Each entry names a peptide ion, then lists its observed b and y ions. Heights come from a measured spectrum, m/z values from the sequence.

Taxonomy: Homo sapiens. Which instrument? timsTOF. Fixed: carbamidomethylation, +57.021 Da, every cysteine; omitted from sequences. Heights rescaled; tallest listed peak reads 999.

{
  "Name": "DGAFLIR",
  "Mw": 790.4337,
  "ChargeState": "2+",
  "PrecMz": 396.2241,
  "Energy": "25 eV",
  "MZ": [288.203,401.287,548.355,619.393,676.414],
  "intensity": [307,999,321,386,777],
  "ion": ["y2","y3","y4","y5","y6"]
}

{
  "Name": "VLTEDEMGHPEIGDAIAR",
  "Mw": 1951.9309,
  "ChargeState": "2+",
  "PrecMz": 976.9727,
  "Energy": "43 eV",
  "MZ": [359.240,430.277,443.250,545.304,602.326,687.320,715.410,818.360,844.452,941.505,1012.440,1078.564,1135.585,1238.536,1266.626,1351.620,1523.668],
  "intensity": [591,919,903,304,799,536,503,480,999,743,464,480,464,368,240,480,967],
  "ion": ["y3","y4","b4","y5","y6","b6","y7","b7","y8","y9","b9","y10","y11","b11","y12","b12","b14"]
}

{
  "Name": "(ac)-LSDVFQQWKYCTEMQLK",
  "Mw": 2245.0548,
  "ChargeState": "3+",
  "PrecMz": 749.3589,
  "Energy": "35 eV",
  "MZ": [243.134,600.791,749.345,749.386,909.417,1002.471,1200.575],
  "intensity": [320,999,531,195,468,859,460],
  "ion": ["b2","y9(2+)","b11(2+)","y6","y7","y15(2+)","y9"]
}

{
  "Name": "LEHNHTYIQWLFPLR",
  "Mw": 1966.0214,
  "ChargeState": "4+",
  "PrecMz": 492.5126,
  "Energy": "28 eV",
  "MZ": [266.666,288.203,366.675,380.193,385.256,448.206,494.236,504.749,532.324,568.778,631.295,645.408,661.817,732.342,831.488,895.406,959.546,1008.490,1136.548],
  "intensity": [294,189,338,209,999,278,158,265,329,226,292,68,162,166,116,147,64,240,158],
  "ion": ["y4(2+)","y2","b6(2+)","b3","y3","b7(2+)","b4","b8(2+)","y4","b9(2+)","b5","y5","b10(2+)","b6","y6","b7","y7","b8","b9"]
}

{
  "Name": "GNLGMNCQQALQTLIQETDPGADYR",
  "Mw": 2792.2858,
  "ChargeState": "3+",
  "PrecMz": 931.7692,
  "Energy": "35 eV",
  "MZ": [285.156,338.182,339.664,453.209,473.218,512.223,576.252,581.268,587.261,632.794,678.321,689.336,739.860,747.291,793.348,803.889,860.431,894.395,895.950,959.979,1003.408,1023.438,1074.446,1151.496,1161.045,1187.530,1255.076,1264.580,1311.618,1315.588,1377.664,1416.636,1478.712,1529.720,1642.804],
  "intensity": [431,509,692,362,266,440,454,293,229,940,656,362,280,248,820,458,371,619,422,422,284,348,394,999,385,151,527,280,399,578,188,270,325,170,215],
  "ion": ["b3","y2","y6(2+)","y3","b5","y9(2+)","y10(2+)","y5","b6","y11(2+)","y6","y12(2+)","y13(2+)","b7","y7","y14(2+)","y15(2+)","y8","y16(2+)","y17(2+)","b9","y9","b10","y10","y20(2+)","b11","y22(2+)","y11","y23(2+)","b12","y12","b13","y13","b14","b15"]
}

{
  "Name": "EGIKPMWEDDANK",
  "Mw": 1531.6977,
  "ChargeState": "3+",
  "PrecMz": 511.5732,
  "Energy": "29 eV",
  "MZ": [261.156,332.193,447.220,525.303,562.247,617.282,656.344,673.824,691.289,693.803,702.335,842.423,877.369,1008.409,1086.492,1105.462],
  "intensity": [340,686,587,412,702,933,401,999,626,516,577,263,176,417,263,274],
  "ion": ["y2","y3","y4","b5","y5","y10(2+)","b6","y11(2+)","y6","b12(2+)","y12(2+)","b7","y7","y8","b9","y9"]
}

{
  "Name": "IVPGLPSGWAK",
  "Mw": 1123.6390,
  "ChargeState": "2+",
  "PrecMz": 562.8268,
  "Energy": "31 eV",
  "MZ": [367.234,461.251,480.318,548.283,645.336,758.420,815.441,912.494],
  "intensity": [933,233,426,517,999,436,933,898],
  "ion": ["b4","y4","b5","y5","y6","y7","y8","y9"]
}